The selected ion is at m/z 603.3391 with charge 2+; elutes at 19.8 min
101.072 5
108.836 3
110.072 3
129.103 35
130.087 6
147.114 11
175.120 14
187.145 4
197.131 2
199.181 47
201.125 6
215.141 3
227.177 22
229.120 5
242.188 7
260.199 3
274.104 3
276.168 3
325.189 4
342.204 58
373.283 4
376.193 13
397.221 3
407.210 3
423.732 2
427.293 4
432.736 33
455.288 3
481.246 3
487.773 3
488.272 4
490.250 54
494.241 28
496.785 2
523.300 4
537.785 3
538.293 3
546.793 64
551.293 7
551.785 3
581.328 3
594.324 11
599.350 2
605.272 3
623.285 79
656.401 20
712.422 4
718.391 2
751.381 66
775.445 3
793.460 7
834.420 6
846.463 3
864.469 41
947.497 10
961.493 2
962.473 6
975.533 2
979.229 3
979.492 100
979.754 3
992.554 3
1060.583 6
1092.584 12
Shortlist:
* ILDLKESMTR	probable
Modifications: none
Elemental formula: C51H92N14O17S
Theoretical neutral mass: 1204.6486 Da
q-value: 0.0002
Protein match: Chemotaxis protein (C3Y92_13255, A0A4P6HLV4)
Residues: 381-390
Observed mass: 1204.664 Da
Order not shown by the fragments: none
What each peak is: 175.120 (y1); 276.168 (y2); 407.210 (y3); 494.241 (y4); 623.285 (y5); 751.381 (y6); 376.193 (y6²⁺); 864.469 (y7); 432.736 (y7²⁺); 979.492 (y8); 490.250 (y8²⁺); 1092.584 (y9); 546.793 (y9²⁺); 227.177 (b2); 342.204 (b3); 455.288 (b4); 712.422 (b6); 605.272 (y5-H2O); 846.463 (y7-H2O); 423.732 (y7-H2O²⁺); 962.473 (y8-NH3); 481.246 (y8-H2O²⁺); 537.785 (y9-H2O²⁺); 199.181 (a2); 427.293 (a4); 594.324 (precursor-H2O²⁺); 201.125 (internal-LD-CO); 229.120 (internal-LD); 242.188 (internal-LK)

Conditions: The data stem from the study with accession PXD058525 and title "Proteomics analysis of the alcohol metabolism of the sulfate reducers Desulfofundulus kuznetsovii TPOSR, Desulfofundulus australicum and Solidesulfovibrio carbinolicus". Sample details: material: cells; genotype: wild type; treatment: electron donor: ethanol; dose: 20 mM; medium: sulfate basal medium with cobalt and vitamin B12; time: mid-exponential phase. The protease here was trypsin. Acquisition: HCD on Orbitrap Exploris 480.